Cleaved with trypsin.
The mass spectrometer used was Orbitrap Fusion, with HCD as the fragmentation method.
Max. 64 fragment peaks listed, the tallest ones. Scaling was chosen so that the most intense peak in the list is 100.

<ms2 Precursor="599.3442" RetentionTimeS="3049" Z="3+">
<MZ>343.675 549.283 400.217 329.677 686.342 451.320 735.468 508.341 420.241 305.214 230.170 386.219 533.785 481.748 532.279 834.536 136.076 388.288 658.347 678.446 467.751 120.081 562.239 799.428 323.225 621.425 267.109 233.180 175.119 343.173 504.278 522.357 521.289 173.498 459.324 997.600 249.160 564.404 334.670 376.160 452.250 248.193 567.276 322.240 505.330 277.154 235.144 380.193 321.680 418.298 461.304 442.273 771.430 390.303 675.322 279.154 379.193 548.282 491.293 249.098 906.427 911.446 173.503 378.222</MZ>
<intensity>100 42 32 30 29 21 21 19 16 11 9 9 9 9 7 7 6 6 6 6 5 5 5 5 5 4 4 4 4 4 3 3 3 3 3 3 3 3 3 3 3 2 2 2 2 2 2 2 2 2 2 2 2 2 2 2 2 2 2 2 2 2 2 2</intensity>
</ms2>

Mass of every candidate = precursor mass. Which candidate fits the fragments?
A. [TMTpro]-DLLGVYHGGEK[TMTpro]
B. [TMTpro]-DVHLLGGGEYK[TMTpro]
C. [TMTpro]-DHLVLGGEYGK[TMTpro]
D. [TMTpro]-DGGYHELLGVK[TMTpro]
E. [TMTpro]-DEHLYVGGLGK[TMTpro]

[TMTpro]-DEHLYVGGLGK[TMTpro], option E.

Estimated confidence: 0.99
Ions assigned: {"y1": 451.320, "y2": 508.341, "y3": 621.425, "y4": 678.446, "y5": 735.468, "y6": 834.536, "y7": 997.600, "b1": 420.241, "b2": 549.283, "b3": 686.342, "b3²⁺": 343.675, "b4": 799.428, "b4²⁺": 400.217, "b5²⁺": 481.748, "b3-H2O²⁺": 334.670, "a2": 521.289, "a3": 658.347, "a4": 771.430, "internal EH-H2O": 249.098, "internal LY-CO": 249.160, "internal EH": 267.109, "internal LY": 277.154, "internal EHL": 380.193, "immonium Y": 136.076, "tag ion": 305.214}